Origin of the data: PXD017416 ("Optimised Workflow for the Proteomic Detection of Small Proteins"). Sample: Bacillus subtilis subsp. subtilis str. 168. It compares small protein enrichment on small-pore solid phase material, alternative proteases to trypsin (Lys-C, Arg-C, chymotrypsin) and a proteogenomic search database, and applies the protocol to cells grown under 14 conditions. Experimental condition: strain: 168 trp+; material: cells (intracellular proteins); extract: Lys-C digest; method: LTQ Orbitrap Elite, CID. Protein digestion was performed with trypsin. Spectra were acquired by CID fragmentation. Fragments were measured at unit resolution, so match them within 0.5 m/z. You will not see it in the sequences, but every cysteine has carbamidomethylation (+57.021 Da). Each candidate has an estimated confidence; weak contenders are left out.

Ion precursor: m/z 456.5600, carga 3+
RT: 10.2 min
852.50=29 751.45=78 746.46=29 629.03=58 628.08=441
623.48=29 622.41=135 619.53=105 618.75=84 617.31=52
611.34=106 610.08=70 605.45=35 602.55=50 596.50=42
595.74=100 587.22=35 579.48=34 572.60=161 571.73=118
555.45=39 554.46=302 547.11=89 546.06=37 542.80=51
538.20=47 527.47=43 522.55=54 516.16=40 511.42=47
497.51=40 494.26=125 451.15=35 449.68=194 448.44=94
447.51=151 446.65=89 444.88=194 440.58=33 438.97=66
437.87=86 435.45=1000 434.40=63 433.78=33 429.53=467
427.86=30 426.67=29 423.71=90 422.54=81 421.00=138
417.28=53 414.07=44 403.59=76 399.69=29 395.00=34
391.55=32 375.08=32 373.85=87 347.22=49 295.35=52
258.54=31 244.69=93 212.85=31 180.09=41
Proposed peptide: LM[Oxidation]RVTEQM[Oxidation]AEK (0.99)
Modifications: oxidation on M2 and oxidation on M8
Chemical formula: C55H98N16O20S2
Calculated monoisotopic mass: 1366.6585 Da
Error: -0.2 ppm
Matched intensity: 28%
Cleavages seen: 10 of 10
From protein: Nucleoside diphosphate kinase (ndk, P31103)
Taxon: Bacillus subtilis
Precursor neutral mass: 1366.658 Da
Order not fixed by the main ion series: none
Ion assignments:
347.22: y3
494.26: y4
622.41: y5
751.45: y6
852.50: y7
554.46: y9 2+
628.08: y10 2+
417.28: b3
617.31: b5
746.46: b6
373.85: b6 2+
437.87: b7 2+
511.42: b8 2+
547.11: b9 2+
611.34: b10 2+
623.48: y5 iso1